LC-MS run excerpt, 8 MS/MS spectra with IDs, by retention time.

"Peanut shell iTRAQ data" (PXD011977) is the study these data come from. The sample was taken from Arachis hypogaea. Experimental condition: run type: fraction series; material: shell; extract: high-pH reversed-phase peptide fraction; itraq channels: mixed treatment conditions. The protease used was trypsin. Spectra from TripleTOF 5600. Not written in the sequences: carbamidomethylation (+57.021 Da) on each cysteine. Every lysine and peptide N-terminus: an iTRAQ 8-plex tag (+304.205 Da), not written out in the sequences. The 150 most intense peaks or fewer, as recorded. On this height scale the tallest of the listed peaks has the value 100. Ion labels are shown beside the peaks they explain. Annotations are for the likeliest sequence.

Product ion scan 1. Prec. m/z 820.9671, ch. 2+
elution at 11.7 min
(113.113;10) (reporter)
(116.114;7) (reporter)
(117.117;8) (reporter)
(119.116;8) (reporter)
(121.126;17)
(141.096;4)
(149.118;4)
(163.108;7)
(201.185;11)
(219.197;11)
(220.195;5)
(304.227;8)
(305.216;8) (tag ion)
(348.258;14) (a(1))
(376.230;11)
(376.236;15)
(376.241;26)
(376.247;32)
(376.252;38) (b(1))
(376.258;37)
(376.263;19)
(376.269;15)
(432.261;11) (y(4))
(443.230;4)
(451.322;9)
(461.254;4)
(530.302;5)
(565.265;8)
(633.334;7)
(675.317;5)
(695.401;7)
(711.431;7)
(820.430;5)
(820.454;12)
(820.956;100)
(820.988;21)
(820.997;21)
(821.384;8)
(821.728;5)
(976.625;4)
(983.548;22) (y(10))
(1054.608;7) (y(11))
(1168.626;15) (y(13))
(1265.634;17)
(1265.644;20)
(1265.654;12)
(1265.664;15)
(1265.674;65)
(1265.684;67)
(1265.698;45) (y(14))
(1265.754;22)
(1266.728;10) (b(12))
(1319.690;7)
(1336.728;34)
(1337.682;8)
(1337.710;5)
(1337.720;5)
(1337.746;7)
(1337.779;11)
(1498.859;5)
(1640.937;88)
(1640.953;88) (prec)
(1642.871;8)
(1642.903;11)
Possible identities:
- APGGAPANVAVGISR: 0.90
Matched intensity: 25%
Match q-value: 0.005

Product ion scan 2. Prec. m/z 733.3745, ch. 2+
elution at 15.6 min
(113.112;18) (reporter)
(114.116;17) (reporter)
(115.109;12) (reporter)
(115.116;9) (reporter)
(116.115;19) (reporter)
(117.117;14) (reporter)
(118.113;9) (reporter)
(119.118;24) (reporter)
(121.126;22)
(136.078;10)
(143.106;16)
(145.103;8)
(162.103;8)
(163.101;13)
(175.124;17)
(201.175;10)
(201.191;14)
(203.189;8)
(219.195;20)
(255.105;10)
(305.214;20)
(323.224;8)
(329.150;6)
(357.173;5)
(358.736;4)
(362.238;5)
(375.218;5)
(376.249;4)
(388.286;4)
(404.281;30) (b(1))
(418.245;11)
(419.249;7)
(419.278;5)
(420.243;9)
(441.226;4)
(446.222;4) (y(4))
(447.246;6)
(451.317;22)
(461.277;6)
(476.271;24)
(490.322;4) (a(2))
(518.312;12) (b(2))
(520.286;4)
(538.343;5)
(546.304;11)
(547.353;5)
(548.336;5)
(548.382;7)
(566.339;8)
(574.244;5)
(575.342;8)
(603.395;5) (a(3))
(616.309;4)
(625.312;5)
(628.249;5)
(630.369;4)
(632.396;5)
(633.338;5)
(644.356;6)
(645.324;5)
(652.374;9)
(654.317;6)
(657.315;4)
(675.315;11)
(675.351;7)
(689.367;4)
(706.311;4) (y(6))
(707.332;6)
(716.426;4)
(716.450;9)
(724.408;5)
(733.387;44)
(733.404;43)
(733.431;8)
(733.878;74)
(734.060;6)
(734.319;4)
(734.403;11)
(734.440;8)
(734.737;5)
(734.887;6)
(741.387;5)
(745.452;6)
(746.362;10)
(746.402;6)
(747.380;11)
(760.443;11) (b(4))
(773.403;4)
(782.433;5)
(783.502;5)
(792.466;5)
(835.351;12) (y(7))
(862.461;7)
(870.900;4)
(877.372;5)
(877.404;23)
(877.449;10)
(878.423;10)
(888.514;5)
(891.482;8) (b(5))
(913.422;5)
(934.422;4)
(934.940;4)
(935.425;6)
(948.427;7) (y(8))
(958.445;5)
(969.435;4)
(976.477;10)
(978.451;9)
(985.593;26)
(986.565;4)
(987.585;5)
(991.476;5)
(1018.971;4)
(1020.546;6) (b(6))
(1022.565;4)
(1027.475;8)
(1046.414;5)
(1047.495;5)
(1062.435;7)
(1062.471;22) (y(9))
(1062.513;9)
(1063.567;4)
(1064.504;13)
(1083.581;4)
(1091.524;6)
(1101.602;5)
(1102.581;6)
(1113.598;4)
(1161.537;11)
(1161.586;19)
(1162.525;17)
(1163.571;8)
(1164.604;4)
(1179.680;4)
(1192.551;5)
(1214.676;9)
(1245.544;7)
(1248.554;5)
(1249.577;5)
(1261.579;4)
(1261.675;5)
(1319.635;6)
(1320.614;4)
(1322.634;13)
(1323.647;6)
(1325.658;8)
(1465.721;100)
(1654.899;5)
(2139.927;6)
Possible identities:
- VNLEMEAAER: 0.90
Matched intensity: 17%
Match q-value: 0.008

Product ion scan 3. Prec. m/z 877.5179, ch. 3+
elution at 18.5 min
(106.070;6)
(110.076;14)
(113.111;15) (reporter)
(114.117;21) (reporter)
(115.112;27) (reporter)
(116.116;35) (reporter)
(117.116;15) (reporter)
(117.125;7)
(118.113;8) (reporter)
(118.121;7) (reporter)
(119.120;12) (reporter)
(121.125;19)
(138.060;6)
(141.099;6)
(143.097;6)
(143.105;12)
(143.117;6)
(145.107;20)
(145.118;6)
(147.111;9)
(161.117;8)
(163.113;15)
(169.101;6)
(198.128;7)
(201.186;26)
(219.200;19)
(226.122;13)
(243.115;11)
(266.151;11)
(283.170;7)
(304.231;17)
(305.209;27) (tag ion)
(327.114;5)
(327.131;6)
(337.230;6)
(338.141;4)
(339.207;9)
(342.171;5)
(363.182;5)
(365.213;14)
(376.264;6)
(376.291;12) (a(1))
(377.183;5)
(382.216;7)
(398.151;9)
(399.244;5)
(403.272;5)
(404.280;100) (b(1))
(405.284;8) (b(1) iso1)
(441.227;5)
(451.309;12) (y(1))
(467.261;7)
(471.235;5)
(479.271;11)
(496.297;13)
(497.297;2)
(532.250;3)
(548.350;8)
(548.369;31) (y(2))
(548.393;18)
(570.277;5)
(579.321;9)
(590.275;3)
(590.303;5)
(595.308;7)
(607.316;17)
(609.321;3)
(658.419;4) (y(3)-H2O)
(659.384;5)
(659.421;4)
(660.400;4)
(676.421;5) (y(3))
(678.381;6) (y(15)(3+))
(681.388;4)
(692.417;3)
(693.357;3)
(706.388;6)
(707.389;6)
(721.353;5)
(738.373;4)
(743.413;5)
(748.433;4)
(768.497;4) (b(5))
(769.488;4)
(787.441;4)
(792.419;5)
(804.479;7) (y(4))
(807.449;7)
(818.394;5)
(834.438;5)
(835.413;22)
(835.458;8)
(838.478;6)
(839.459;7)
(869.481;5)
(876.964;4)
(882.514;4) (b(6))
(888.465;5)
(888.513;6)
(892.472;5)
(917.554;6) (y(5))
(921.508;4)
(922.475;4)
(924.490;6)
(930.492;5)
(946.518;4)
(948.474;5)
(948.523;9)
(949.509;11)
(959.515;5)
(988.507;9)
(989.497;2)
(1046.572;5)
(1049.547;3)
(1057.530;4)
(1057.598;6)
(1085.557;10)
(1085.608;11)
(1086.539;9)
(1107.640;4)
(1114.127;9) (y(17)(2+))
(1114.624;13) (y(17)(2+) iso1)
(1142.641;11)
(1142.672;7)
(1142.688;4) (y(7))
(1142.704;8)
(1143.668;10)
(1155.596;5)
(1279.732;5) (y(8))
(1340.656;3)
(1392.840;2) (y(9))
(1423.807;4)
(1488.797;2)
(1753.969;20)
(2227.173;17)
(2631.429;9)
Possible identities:
- VPPAVNQVELHPQLQQPK: 0.90
Matched intensity: 32%
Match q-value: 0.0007
Protein match: NADP-dependent oxidoreductase domain-containing protein (Ahy_A02g007102, A0A445EBL3)
Location: 175-192

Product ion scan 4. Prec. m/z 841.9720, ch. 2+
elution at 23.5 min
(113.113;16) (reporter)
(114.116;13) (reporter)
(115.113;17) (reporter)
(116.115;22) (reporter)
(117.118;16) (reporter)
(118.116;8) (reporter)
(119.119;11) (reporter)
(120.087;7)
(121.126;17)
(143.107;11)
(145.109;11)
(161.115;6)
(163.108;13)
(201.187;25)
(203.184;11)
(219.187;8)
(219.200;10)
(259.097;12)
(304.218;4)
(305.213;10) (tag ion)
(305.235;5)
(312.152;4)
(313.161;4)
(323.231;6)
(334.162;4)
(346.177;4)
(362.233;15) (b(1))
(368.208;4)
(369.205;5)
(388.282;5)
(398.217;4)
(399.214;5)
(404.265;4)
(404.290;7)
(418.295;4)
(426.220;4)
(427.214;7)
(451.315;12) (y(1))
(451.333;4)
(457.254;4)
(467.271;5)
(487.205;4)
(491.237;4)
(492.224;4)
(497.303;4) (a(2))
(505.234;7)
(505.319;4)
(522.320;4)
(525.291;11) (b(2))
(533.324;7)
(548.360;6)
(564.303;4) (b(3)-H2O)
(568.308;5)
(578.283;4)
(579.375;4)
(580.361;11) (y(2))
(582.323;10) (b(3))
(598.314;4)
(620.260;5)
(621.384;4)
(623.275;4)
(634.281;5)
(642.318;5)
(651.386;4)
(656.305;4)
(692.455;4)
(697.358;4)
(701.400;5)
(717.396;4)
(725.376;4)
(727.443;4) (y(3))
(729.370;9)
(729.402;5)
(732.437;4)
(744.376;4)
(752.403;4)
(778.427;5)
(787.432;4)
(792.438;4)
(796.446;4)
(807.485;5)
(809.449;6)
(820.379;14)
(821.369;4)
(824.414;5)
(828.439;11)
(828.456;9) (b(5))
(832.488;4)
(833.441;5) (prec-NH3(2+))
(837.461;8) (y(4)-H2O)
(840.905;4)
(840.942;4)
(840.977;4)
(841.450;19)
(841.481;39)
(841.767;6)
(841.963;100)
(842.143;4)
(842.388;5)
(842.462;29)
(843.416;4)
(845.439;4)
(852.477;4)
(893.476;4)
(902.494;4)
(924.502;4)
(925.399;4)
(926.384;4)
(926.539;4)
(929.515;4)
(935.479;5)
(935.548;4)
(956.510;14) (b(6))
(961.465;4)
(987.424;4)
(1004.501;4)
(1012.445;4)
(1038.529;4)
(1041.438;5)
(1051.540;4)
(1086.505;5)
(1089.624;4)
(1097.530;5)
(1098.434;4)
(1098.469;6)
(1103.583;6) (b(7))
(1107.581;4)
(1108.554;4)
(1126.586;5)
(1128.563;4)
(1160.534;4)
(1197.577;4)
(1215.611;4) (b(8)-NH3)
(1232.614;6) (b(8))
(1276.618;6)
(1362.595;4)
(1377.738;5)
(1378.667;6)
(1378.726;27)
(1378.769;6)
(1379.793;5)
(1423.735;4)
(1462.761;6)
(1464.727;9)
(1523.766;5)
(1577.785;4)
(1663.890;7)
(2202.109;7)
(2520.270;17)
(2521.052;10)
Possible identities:
- GYGFVQFEK: 0.99
Matched intensity: 21%
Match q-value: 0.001

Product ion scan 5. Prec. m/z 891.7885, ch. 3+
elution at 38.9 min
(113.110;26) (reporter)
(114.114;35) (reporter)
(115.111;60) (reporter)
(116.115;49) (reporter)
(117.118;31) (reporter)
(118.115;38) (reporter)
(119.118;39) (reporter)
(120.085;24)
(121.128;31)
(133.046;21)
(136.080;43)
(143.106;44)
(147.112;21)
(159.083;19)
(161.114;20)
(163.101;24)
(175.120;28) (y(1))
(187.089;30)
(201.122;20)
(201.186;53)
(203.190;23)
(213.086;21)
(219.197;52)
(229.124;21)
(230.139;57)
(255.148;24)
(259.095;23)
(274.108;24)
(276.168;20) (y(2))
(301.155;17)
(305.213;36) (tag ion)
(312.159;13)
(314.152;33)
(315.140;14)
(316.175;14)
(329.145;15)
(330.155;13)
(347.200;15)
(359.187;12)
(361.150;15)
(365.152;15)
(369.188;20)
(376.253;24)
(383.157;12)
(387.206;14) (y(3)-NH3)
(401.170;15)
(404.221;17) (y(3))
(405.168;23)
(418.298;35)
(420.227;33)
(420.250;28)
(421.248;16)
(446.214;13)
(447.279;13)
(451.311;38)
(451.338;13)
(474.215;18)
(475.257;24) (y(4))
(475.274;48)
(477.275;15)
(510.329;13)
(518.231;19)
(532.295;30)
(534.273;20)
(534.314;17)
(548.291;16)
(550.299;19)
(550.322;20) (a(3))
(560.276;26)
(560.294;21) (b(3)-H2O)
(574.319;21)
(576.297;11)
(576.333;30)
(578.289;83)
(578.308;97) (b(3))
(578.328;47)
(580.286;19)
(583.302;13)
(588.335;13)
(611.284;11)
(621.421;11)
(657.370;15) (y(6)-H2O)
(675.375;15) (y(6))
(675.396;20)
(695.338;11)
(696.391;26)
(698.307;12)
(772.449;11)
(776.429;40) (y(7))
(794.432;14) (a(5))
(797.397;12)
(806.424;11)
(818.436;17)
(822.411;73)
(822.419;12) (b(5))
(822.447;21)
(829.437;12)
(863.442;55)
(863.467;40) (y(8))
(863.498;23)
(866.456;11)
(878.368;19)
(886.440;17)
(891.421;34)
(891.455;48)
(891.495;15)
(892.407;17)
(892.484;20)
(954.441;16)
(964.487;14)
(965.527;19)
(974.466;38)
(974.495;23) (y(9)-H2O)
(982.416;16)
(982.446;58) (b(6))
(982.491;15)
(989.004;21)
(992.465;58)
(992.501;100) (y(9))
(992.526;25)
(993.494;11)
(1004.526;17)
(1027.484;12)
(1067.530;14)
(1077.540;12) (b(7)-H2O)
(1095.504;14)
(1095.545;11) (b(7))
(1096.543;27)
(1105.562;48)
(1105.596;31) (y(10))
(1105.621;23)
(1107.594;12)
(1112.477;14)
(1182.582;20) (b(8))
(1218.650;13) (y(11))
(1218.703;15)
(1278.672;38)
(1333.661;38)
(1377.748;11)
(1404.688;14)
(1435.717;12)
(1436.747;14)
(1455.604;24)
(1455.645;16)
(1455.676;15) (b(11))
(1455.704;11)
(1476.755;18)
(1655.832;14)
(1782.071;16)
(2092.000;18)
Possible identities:
- DGTPFCLSSADLIESTTVAQTR: 0.99
Matched intensity: 26%
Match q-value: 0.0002

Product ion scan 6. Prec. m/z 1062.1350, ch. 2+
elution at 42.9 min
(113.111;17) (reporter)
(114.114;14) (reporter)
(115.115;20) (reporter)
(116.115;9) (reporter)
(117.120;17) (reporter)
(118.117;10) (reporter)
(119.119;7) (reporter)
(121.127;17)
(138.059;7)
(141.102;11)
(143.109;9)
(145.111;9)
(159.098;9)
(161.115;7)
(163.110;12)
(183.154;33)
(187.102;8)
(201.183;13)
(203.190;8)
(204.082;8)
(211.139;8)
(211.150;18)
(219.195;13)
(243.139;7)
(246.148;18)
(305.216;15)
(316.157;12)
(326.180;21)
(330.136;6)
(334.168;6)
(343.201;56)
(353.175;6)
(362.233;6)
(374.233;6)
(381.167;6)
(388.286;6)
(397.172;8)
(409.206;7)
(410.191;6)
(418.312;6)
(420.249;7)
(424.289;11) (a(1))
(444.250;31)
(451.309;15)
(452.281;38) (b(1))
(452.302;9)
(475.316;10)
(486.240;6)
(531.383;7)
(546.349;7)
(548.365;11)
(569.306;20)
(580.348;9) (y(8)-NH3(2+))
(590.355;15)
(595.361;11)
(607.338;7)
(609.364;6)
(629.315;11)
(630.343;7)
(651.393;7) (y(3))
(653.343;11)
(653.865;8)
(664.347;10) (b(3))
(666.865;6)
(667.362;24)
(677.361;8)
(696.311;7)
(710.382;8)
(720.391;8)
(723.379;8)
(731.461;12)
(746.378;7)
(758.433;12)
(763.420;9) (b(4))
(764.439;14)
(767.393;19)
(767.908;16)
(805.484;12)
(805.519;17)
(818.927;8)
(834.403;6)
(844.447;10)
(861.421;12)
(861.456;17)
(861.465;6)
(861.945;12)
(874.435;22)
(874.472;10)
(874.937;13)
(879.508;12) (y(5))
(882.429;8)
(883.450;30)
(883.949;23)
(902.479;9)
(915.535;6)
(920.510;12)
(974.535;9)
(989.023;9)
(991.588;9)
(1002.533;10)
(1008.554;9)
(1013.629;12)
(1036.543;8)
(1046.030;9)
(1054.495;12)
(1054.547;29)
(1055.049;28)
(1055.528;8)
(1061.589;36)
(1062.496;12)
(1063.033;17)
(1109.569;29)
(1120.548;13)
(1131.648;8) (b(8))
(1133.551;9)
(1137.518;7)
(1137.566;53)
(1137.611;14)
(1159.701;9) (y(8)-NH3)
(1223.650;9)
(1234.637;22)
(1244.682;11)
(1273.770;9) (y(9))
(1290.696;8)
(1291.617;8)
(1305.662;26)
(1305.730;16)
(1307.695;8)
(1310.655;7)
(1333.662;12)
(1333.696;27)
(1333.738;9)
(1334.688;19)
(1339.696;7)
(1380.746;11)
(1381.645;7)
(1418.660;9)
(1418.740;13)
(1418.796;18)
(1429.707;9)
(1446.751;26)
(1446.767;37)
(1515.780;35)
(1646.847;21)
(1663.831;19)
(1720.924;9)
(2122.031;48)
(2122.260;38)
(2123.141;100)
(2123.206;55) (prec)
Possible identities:
- FPDVSPLAIDLAEK: 0.90
Matched intensity: 12%
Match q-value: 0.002
Protein match: Mitogen-activated protein kinase (MAPK13, A0A445E4F4)
Location: 287-300

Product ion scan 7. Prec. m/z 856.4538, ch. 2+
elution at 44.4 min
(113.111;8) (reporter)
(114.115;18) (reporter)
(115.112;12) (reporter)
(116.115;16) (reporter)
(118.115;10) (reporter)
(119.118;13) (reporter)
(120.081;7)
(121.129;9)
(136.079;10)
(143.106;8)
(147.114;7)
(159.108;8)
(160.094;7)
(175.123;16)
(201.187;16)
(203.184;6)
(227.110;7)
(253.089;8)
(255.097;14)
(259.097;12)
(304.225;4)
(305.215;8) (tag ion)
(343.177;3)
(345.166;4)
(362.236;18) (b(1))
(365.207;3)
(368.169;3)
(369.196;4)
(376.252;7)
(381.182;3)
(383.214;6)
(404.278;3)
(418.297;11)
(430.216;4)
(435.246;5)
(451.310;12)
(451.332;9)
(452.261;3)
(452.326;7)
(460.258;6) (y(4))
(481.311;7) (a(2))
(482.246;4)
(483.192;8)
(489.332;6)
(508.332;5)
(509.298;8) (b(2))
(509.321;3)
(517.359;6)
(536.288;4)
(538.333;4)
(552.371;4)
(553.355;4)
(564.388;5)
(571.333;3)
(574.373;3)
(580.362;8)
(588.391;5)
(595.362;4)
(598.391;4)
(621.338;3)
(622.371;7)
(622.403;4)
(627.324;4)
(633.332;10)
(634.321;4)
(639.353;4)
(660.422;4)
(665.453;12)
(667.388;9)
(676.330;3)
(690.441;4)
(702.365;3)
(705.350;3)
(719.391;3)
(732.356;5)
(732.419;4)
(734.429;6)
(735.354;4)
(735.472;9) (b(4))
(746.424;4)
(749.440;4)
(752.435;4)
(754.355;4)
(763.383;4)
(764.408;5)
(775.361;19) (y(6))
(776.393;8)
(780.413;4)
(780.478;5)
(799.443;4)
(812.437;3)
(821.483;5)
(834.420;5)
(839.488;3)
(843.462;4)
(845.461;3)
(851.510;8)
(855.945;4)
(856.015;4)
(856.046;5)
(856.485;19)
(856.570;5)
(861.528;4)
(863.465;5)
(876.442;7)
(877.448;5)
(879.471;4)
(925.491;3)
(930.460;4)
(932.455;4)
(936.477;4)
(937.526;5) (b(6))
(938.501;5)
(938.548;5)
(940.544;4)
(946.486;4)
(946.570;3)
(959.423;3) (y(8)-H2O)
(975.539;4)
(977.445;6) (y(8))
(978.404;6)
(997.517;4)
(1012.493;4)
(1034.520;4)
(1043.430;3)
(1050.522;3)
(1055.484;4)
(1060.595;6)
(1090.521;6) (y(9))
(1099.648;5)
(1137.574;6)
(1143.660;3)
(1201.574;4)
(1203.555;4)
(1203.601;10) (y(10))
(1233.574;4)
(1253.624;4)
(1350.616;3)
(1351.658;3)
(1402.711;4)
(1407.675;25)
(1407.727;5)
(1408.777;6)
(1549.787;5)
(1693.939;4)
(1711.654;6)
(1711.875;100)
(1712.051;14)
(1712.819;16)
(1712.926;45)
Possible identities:
- GFLISDWEGLDR: 0.90
Matched intensity: 17%
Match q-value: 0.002

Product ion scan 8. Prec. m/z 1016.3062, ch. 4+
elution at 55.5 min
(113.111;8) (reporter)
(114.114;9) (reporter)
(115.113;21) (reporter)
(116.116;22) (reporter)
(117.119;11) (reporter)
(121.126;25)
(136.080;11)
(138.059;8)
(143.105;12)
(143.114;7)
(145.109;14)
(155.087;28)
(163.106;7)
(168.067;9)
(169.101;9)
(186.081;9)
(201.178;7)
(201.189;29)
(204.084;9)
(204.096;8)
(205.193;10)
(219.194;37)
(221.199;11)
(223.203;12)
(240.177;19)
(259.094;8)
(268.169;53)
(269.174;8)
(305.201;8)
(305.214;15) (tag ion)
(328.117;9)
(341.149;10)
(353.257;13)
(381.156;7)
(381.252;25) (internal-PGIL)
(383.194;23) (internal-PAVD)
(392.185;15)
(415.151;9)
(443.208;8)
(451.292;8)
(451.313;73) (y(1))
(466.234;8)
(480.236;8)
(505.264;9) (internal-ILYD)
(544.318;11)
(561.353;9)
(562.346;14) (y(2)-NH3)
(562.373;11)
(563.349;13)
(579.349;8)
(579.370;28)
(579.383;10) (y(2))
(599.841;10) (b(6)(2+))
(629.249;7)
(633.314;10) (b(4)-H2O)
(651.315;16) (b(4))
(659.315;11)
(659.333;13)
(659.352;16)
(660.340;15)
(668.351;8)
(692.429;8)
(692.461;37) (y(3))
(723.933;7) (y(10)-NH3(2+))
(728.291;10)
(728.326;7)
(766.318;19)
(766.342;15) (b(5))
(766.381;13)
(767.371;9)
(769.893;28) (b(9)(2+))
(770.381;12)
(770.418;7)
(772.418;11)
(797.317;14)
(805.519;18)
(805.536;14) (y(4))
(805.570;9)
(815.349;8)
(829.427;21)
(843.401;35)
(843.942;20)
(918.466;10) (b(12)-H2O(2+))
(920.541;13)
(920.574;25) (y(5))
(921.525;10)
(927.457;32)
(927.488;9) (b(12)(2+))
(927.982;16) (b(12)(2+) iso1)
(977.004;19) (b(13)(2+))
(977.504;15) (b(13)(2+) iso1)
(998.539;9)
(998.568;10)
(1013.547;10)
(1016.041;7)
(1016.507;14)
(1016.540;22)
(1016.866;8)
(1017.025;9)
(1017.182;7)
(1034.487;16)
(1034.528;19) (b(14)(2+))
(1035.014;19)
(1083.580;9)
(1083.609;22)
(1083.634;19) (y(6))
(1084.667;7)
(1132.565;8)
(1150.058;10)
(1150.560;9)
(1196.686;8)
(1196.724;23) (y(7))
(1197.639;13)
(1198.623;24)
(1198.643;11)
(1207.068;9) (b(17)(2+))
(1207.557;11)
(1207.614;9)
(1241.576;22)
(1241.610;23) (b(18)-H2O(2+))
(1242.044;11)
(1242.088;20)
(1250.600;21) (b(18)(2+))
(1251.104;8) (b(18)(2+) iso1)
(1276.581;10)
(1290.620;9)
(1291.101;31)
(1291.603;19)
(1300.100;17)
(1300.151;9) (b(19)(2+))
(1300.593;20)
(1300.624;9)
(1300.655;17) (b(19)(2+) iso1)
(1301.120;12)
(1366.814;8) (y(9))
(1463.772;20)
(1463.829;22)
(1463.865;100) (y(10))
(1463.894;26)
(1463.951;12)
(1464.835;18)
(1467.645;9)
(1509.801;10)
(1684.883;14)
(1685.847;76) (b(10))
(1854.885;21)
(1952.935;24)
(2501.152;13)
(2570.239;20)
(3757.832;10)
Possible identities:
- GSSDDKPNEFPAVDTEDSVPGILYDLLQK: 0.99
Matched intensity: 34%
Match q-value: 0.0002